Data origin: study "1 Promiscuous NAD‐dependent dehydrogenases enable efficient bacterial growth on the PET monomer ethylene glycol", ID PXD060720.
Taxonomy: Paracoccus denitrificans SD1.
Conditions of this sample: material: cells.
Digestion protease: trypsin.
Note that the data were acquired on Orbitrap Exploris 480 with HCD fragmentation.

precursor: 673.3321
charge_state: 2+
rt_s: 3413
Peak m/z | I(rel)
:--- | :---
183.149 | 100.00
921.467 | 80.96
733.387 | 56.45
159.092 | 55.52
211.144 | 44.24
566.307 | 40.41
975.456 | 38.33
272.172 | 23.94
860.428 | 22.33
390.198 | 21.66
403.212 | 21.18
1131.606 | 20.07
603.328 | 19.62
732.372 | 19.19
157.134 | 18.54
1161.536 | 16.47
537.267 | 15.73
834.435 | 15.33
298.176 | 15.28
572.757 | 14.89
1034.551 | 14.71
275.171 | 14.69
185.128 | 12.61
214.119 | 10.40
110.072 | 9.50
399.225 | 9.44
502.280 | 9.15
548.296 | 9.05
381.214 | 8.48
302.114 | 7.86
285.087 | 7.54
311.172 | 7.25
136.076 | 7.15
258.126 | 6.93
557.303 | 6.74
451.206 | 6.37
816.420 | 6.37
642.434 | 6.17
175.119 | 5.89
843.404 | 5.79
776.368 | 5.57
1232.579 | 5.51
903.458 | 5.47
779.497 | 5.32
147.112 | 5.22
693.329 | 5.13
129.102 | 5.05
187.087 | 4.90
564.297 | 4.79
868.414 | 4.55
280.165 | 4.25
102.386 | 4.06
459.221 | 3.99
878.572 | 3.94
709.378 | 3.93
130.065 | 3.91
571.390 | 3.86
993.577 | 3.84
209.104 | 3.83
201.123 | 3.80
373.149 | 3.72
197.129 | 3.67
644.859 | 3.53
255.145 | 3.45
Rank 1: LAWDQETVMPR
Conf.: almost certain
Molecular formula: C59H92N16O18S | Precursor error: +0.0 ppm | Matched intensity: 32% | Cleavages seen: 10 of 10 | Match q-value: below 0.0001 | Protein: Metal-dependent carboxypeptidase (Pden_3700, A1B8C3) | Protein positions: 24-34 | Residues whose order the peaks leave open: none
Ions assigned: a2 at 157.134; W immonium at 159.092; y1 at 175.119; b2 at 185.128; y2-NH3 at 255.145; y2 at 272.172; AWD internal at 373.149; y3 at 403.212; y4 at 502.280; y9-NH3++ at 572.757; y5 at 603.328; y6 at 732.372; y7-NH3 at 843.404; y7 at 860.428; y8 at 975.456; y9 at 1161.536; y10 at 1232.579
Probable second peptide in the scan: GGVPISTPVFDGAK (2+, m/z 672.86): y1 at 147.112; b3 at 214.119; y3 at 275.171; b4 at 311.172; y4 at 390.198; y5 at 537.267; y7 at 733.387; y8 at 834.435; y9 at 921.467; y10 at 1034.551; y11 at 1131.606